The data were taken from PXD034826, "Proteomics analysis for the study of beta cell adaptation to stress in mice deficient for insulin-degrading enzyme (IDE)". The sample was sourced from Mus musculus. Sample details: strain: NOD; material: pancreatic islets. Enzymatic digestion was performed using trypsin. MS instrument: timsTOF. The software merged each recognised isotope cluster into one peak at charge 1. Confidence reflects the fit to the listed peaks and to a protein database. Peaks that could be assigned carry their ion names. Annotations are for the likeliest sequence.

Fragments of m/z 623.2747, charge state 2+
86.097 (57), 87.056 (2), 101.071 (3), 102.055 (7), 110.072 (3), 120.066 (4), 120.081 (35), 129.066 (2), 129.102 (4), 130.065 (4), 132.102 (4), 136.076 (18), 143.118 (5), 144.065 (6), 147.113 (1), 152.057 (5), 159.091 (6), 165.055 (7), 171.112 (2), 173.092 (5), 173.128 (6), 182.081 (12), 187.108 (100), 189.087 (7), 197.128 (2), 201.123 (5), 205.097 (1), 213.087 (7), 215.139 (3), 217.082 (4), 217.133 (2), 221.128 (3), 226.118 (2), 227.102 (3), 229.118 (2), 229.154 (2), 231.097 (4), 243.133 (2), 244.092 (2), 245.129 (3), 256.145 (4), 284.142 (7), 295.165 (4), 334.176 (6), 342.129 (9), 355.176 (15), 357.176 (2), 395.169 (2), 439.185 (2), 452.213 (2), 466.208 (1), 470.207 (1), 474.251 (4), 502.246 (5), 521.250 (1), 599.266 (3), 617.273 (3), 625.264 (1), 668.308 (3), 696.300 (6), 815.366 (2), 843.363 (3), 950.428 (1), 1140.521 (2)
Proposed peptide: no peptide assigned
Neutral mass: 1244.535 Da